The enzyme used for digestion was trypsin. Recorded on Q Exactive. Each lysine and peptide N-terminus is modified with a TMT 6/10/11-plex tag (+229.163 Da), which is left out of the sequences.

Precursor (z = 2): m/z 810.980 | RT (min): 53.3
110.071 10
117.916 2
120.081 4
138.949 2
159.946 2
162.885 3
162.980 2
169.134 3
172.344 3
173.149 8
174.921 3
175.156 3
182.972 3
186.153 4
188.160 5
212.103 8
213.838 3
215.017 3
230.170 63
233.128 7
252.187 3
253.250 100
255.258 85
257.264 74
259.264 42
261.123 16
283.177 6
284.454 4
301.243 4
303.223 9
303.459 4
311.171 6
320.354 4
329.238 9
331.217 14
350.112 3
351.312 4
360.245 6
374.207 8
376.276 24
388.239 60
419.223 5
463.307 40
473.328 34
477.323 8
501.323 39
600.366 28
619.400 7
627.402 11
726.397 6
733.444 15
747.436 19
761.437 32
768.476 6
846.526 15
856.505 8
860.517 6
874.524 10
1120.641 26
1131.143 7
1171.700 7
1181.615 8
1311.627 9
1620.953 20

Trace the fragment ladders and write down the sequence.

From precursor m/z 810.980 and charge 2+, the neutral mass comes to 1619.945 Da.

Take water plus a proton (19.018) as the start and read the y series from the C-terminus:
y1 376.276: +357.258 = K(+229.16)
y2 463.307: +87.031 = S
y3 600.366: +137.059 = H
y4 747.436: +147.070 = F
y5 860.517: +113.081 = L/I
y7 1120.641: +260.124 = tentatively L/I + M(+15.99), or P + Y, order unknown
From the end of the y ladder to the whole peptide (MH+): 500.31 = residues left unassigned

The b-ion series, read from the N-terminus, with a start of 1.007 (one proton):
b1 331.217: +330.210 = T with the terminal +229.16
b2 388.239: +57.022 = G
b3 501.323: +113.084 = L/I
b5 761.437: +260.114 = tentatively L/I + M(+15.99), or P + Y, order unknown
b6 874.524: +113.087 = L/I

From these steps alone: TGL[260.114]LFHSK. Mass does not tell L from I, so L stands for either.

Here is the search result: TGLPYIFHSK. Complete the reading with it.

PY accounts for the 260.114 gap (calc. 260.116).
Its calculated mass is 1619.944 Da, and the precursor gives 1619.945.

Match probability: 99%
Assigned peaks: 110.071 H immonium; 120.081 F immonium; 230.170 tag ion; 303.223 a1; 331.217 b1; 360.245 a2; 374.207 int LPY; 376.276 y1; 388.239 b2; 463.307 y2; 473.328 a3; 501.323 b3; 600.366 y3; 733.444 a5; 747.436 y4; 761.437 b5; 846.526 a6; 856.505 b6-H2O; 860.517 y5; 874.524 b6; 1120.641 y7; 1620.953 precursor